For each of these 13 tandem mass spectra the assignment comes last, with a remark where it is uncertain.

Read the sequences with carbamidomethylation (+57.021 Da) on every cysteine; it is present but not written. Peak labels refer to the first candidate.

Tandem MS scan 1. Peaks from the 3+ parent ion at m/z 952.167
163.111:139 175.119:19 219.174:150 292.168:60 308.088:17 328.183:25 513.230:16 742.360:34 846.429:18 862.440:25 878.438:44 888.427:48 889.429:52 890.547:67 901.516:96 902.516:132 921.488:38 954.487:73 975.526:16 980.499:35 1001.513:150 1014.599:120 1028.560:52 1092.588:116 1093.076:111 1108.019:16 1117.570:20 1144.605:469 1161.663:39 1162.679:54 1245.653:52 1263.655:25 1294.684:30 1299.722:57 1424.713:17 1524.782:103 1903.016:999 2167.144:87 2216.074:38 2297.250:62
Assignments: 890.547 [y7], 1294.684 [y10], 1524.782 [y12], 921.488 [y15++], 1028.560 [y17++], 1092.588 [y18++], 2297.250 [y19], 2167.144 [y18-NH3]
What it could be: {"LSENNIQTIFAVTEEFQPVYK(me)ELK": "very low", "LSENNIQTIFAVTEEFQPVYKE(me)LK": "very low"}
Same sequence; the site is what is uncertain.

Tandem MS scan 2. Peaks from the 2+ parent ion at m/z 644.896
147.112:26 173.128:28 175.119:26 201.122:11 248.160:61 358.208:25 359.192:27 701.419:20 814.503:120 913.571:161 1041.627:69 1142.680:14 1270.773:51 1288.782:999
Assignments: 147.112 [y1], 248.160 [y2], 201.122 [b2], 701.419 [b7], 814.503 [b8], 913.571 [b9], 1041.627 [b10], 1142.680 [b11], 358.208 [y3-H2O], 359.192 [y3-NH3], 173.128 [a2], 1288.782 [parent]
What it could be: {"SLVSK(me2)GTLVQTK": "moderate"}

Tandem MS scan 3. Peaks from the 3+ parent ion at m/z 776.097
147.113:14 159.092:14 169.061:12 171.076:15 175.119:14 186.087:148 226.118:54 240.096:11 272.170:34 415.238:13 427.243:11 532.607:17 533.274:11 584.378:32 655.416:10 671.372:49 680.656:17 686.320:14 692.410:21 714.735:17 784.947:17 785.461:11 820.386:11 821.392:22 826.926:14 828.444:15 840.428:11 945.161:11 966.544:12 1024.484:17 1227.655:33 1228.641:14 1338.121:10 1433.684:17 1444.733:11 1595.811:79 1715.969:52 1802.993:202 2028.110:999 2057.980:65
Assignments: 147.113 [y1], 584.378 [y5], 655.416 [y6], 784.947 [y15++], 1715.969 [y16], 1802.993 [y17], 2028.110 [y19], 186.087 [b2], 1444.733 [b13], 169.061 [b2-NH3], 226.118 [int PQ]
What it could be: {"ANLPQSFQVDTSK(me2)AGVAPLQVK": "very low"}

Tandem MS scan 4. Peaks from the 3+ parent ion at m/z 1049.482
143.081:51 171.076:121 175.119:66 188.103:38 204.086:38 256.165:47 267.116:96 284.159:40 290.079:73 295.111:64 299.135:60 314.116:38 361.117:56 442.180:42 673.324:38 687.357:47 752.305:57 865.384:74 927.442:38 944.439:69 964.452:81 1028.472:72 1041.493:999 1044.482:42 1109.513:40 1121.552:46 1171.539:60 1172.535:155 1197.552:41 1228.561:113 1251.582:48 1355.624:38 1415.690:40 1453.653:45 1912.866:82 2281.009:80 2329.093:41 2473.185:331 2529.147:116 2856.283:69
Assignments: none made
What it could be: no peptide assigned

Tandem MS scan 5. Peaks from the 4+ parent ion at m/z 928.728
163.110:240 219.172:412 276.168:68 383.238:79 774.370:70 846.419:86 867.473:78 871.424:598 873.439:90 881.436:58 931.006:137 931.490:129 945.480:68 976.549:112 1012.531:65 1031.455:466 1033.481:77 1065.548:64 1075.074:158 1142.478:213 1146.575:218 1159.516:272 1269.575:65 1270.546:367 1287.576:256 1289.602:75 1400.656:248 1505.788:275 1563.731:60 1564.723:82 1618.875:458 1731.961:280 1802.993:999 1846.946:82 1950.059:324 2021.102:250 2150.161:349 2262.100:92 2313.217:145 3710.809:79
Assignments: 383.238 [y3], 774.370 [y6], 871.424 [y7], 1031.455 [y8], 1159.516 [y9], 1287.576 [y10], 1400.656 [y11], 1563.731 [y12], 276.168 [b2], 1505.788 [b13], 1618.875 [b14], 1731.961 [b15], 1802.993 [b16], 1950.059 [b17], 2021.102 [b18], 1075.074 [b19++], 1142.478 [y9-NH3], 1269.575 [y10-H2O], 1270.546 [y10-NH3], 1564.723 [y12 isotope]
What it could be: {"FKDLGEENFK(me)ALVLIAFAQYLQQCPFEDHVK": "low", "FKDLGE(me)ENFKALVLIAFAQYLQQCPFEDHVK": "very low", "FKDLGEE(me)NFKALVLIAFAQYLQQCPFEDHVK": "very low", "FKD(me)LGEENFKALVLIAFAQYLQQCPFEDHVK": "very low"}
Same sequence; the site is what is uncertain.
Protein: Albumin (ALB, P02768)

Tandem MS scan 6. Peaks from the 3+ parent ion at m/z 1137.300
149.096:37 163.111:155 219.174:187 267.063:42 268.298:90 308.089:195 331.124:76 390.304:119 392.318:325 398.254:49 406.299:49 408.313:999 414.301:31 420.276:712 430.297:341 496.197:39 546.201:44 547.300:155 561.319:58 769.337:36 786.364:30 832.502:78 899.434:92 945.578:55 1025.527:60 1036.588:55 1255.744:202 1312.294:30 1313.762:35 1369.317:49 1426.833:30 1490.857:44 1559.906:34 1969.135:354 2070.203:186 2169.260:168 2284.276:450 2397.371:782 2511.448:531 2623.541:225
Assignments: 1969.135 [y19], 2070.203 [y20], 2169.260 [y21], 2284.276 [y22], 2397.371 [y23], 1255.744 [y24++], 2623.541 [y25], 1312.294 [y25++], 331.124 [b3], 786.364 [b7], 769.337 [b7-NH3]
What it could be: {"SENVQDLLLLDVTPLSLGIETAGGVM(ox)TPLIKR isolated at M+1": "low"}

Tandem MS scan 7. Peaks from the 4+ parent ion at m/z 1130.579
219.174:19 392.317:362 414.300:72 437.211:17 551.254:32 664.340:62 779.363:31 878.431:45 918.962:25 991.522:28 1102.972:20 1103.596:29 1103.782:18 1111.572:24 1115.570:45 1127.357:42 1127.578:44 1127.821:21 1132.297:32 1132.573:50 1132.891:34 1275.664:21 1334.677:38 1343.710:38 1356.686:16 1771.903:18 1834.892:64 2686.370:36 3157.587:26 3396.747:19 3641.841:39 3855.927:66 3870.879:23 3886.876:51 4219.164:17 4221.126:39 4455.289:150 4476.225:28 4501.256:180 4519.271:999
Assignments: 1834.892 [y16], 3641.841 [y32], 3855.927 [y34], 437.211 [b4], 551.254 [b5], 664.340 [b6], 779.363 [b7], 878.431 [b8], 991.522 [b9], 918.962 [b16++], 3157.587 [b28], 1771.903 [b32++], 3886.876 [b35], 1334.677 [b24-NH3++], 4519.271 [parent]
What it could be: {"LGEHNIDVLE(me)GNE(me)QFINAAKIITHPNFNGNTLDNDIM(ox)LIK": "very low", "LGEHNIDVLEGNE(me)QFINAAK(me)IITHPNFNGNTLDNDIM(ox)LIK": "very low", "LGEHNIDVLE(me)GNEQFINAAK(me)IITHPNFNGNTLDNDIM(ox)LIK": "very low"}
Same sequence; the site is what is uncertain.

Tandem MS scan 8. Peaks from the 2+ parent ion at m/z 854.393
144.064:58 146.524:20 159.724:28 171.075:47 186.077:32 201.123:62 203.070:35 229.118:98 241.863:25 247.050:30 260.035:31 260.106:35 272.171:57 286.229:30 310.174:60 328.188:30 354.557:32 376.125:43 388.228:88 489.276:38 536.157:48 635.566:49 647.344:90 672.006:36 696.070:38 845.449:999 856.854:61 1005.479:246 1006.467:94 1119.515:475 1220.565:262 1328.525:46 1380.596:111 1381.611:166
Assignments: 388.228 [y3], 489.276 [y4], 647.344 [y6], 845.449 [y8], 1005.479 [y9], 1119.515 [y10], 1220.565 [y11], 1380.596 [y12], 229.118 [b2], 328.188 [b3], 310.174 [b3-H2O], 201.123 [a2], 260.106 [int VC], 376.125 [int CTN], 536.157 [int CTNC], 1381.611 [y12 isotope]
What it could be: {"EVVCTNCPTGTTGK(fo)R": "high"}
Modifications: formylation on K14 | Share of listed intensity explained: 79% | Protein: Laminin subunit gamma-1 (LAMC1, P11047) | Residues the ladder does not order: E1-V2, P8-T9, G10-T11, G13-R15

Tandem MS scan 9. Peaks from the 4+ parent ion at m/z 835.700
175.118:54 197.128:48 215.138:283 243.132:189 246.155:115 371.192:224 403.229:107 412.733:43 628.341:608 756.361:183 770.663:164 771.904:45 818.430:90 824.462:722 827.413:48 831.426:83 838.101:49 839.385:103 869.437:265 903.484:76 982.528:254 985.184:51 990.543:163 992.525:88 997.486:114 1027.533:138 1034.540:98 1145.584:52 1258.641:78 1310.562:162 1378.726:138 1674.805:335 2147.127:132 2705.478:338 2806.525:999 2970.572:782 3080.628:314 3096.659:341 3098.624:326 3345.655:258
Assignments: 175.118 [y1], 628.341 [y6], 824.462 [y8], 412.733 [y8++], 1378.726 [y14], 2705.478 [y27], 2806.525 [y28], 990.543 [y29+++], 243.132 [b2], 371.192 [b3], 818.430 [b15++], 3080.628 [y30-NH3], 215.138 [a2], 197.128 [int PV]
What it could be: {"LEQYTSAIEGTK(me)SAK(me)PTKPAASDLPVPAEGVR": "very low", "LEQYTSAIE(me)GTK(me)SAKPTKPAASDLPVPAEGVR": "very low", "LEQYTSAIE(me)GTKSAK(me)PTKPAASDLPVPAEGVR": "very low"}
Same sequence; the site is what is uncertain.

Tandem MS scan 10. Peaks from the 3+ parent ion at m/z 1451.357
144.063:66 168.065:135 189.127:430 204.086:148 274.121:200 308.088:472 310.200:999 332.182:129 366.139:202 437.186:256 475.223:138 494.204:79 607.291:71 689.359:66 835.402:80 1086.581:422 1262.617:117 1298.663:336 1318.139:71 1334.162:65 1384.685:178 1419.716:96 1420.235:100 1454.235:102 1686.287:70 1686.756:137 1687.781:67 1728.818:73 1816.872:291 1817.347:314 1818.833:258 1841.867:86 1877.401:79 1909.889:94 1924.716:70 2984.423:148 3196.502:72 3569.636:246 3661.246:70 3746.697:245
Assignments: 475.223 [y4], 689.359 [y6], 1086.581 [y10], 1298.663 [y12], 2984.423 [y28], 1816.872 [y33++], 274.121 [b2], 437.186 [b3], 607.291 [b5], 835.402 [b7], 3746.697 [b34-H2O], 494.204 [int CYVA]
What it could be: {"LCYVALDFE(me)NEM(ox)ATAASSSSLEK(me)SYELPDGQVITIGNER": "very low", "LCYVALDFENE(me)M(ox)ATAASSSSLEK(me)SYELPDGQVITIGNER": "very low", "LCYVALDFENEM(ox)ATAASSSSLEK(me)SYE(me)LPDGQVITIGNER": "very low", "LCYVALDFENEM(ox)ATAASSSSLE(me)K(me)SYELPDGQVITIGNER": "very low"}
Same sequence; the site is what is uncertain.

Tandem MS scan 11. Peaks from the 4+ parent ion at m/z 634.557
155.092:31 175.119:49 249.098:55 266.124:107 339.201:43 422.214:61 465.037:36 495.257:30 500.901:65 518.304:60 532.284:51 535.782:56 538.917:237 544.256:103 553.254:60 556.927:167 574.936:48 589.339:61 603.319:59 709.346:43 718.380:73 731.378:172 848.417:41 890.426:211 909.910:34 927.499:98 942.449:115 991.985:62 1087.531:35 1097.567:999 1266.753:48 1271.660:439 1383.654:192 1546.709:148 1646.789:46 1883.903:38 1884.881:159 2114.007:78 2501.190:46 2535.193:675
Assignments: none made
What it could be: unidentified

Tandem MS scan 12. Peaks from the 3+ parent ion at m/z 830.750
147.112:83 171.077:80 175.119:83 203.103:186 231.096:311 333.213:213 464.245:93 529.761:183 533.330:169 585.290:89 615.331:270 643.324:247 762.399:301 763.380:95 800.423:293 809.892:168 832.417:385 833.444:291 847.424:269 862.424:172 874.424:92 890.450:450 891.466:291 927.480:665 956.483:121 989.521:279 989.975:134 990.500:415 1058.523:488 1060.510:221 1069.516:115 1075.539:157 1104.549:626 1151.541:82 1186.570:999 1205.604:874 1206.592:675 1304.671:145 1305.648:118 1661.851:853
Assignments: none made
What it could be: no confident match

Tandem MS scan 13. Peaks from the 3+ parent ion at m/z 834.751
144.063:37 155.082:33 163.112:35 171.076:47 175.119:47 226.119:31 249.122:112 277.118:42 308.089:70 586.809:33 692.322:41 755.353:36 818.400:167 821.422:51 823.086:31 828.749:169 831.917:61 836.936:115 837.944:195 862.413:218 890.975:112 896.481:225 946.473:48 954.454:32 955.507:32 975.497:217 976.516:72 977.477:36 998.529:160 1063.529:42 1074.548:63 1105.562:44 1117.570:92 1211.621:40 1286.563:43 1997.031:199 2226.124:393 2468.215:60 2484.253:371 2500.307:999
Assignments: 175.119 [y1], 692.322 [y6], 862.413 [y8], 975.497 [y9], 1211.621 [y11], 890.975 [y16++], 998.529 [y18++], 2226.124 [y20], 277.118 [b2], 249.122 [a2], 828.749 [parent-H2O+++]
What it could be: {"EFTESQLQEGK(me)HVIGLQMGSNR": "very low", "EFTESQLQE(me)GKHVIGLQMGSNR": "very low"}
Same sequence; the site is what is uncertain.

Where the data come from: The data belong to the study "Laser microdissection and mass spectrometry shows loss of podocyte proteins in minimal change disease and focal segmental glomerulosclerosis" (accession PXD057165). The sample analysed here came from Homo sapiens. Observational proteomic study comparing podocyte proteins in laser-microdissected glomeruli from kidney biopsies of adults with minimal change disease and primary focal segmental glomerulosclerosis against membranous nephropathy (proteinuric control) and time-zero kidney transplant biopsies (nonproteinuric control). Each case was processed and analysed separately by label-free LC-MS/MS. Digestion protease: trypsin. What were the spectra measured on? Q Exactive.